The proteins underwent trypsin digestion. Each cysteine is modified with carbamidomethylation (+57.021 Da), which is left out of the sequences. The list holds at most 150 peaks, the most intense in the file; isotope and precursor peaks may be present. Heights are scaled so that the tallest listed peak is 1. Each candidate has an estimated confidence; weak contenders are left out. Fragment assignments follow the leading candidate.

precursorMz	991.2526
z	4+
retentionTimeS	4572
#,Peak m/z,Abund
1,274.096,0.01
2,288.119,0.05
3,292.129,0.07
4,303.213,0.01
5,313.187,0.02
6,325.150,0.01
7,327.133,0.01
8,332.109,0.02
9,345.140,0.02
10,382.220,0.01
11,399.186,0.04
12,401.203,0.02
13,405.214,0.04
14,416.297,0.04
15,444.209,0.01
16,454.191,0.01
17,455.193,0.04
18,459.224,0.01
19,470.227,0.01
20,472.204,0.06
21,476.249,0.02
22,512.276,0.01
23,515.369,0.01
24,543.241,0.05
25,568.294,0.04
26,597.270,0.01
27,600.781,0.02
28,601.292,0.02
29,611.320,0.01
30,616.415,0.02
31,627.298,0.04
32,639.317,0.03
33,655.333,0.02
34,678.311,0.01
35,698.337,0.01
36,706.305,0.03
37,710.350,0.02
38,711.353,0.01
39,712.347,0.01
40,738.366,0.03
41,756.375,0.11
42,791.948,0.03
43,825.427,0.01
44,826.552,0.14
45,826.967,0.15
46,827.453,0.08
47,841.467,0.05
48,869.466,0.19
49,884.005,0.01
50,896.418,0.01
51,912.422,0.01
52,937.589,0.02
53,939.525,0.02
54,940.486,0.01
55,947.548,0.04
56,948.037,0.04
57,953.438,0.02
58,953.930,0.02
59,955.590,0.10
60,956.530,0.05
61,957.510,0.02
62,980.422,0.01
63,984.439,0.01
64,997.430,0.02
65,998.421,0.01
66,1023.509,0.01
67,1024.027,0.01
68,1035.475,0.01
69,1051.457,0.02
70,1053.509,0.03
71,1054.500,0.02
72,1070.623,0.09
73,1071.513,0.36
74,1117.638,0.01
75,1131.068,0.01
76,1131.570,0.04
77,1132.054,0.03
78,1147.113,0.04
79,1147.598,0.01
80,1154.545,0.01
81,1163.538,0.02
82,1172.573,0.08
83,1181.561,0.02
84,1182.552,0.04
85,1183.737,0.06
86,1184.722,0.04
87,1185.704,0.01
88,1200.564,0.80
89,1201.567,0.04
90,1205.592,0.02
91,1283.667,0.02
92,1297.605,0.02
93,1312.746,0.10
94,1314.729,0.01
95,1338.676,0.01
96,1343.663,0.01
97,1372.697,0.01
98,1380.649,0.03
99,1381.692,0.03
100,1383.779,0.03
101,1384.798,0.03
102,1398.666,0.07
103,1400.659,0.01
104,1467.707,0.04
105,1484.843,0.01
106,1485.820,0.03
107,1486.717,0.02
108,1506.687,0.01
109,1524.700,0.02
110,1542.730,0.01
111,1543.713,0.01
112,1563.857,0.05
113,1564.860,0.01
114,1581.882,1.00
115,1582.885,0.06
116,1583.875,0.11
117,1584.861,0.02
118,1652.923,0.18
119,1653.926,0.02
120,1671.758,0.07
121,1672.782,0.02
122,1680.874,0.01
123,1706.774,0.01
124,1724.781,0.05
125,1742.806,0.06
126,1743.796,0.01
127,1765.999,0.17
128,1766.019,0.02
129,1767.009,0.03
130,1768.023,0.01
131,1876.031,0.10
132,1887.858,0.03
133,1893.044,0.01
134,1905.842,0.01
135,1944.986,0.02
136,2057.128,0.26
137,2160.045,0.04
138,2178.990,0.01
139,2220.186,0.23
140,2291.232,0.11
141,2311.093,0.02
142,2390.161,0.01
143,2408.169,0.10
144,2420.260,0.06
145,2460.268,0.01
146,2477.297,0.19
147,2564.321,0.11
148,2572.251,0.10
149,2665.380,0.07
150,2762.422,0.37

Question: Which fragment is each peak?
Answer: 303.213 y2 | 416.297 y3 | 515.369 y4 | 616.415 y5 | 826.552 y7 | 955.590 y8 | 1070.623 y9 | 1312.746 y11 | 1383.779 y12 | 1484.843 y13 | 1581.882 y14 | 1652.923 y15 | 826.967 y15++ | 1765.999 y16 | 947.548 y17++ | 2057.128 y18 | 2220.186 y19 | 2291.232 y20 | 2420.260 y21 | 2477.297 y22 | 2564.321 y23 | 2665.380 y24 | 2762.422 y25 | 1381.692 y25++ | 382.220 b3 | 568.294 b4 | 655.333 b5 | 756.375 b6 | 869.466 b7 | 1071.513 b9 | 1200.564 b10 | 600.781 b10++ | 1297.605 b11 | 1398.666 b12 | 1542.730 b14 | 1671.758 b15 | 1742.806 b16 | 1905.842 b17 | 953.438 b17++ | 937.589 y8-H2O | 1563.857 y14-H2O | 1876.031 y17-H2O | 2460.268 y22-NH3 | 1372.697 y25-H2O++ | 738.366 b6-H2O | 1053.509 b9-H2O | 1182.552 b10-H2O | 1380.649 b12-H2O | 1467.707 b13-H2O | 1524.700 b14-H2O | 1724.781 b16-H2O | 1887.858 b17-H2O | 2178.990 b19-H2O | 841.467 a7 | 1172.573 a10 | 292.129 int(YQ) | 313.187 int(QLA) | 327.133 int(YY) | 332.109 int(SDE) | 345.140 int(SGEA) | 399.186 int(PTAE) | 405.214 int(YQL) | 455.193 int(YYQ) | 472.204 int(PTSGE) | 476.249 int(YQLA) | 543.241 int(PTSGEA) | 627.298 int(PTAELD) | 1201.567 b10 M+1 | 1564.860 y14-H2O M+1 | 1582.885 y14 M+1 | 1653.926 y15 M+1 | 1743.796 b16 M+1 | 1767.009 y16 M+1 | 1768.023 y16 M+2

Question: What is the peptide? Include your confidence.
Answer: RPQWSTISDEPTSGEAYYQLAPTAELDEPLTVLKR
Match probability: 99%
Not ruled out: none in contention
Probable co-eluting peptide: TGEIYFTDTTYGYVQDFRPETVIQK (3+, m/z 991.15): 288.119 b3 | 401.203 b4 | 1117.638 y9 | 2160.045 y18 | 2408.169 y20